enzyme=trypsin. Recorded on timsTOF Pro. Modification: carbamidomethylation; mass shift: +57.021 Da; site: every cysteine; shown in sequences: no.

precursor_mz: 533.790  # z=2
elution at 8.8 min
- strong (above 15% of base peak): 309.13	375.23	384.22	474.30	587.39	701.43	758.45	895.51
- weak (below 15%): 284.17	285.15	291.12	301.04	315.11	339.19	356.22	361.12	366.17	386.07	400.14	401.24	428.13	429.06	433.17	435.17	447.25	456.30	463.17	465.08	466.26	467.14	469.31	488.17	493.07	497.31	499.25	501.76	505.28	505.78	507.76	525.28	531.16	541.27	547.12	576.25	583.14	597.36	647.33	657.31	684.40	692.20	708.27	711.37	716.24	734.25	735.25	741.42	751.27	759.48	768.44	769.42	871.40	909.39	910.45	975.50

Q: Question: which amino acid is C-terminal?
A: That is arginine (R).

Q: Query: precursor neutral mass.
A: That works out to 1065.565 Da: (m/z − 1.00728) × 2.

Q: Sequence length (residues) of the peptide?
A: Residues: 10.

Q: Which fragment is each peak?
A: {"y3": 375.23, "y4": 474.30, "y5": 587.39, "y6": 701.43, "y7": 758.45, "y8": 895.51, "y9^2": 505.28, "b3": 309.13, "y6-NH3": 684.40, "y7-NH3": 741.42, "b3-H2O": 291.12, "b5-NH3": 463.17, "b6-NH3": 576.25, "parent-NH3^2": 525.28, "int GNL": 285.15, "int GNLV": 384.22, "y9^2+i": 505.78}

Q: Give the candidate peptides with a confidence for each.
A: GNHGNLVLSR
Chance of being right: 99%

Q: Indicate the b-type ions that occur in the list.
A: b3.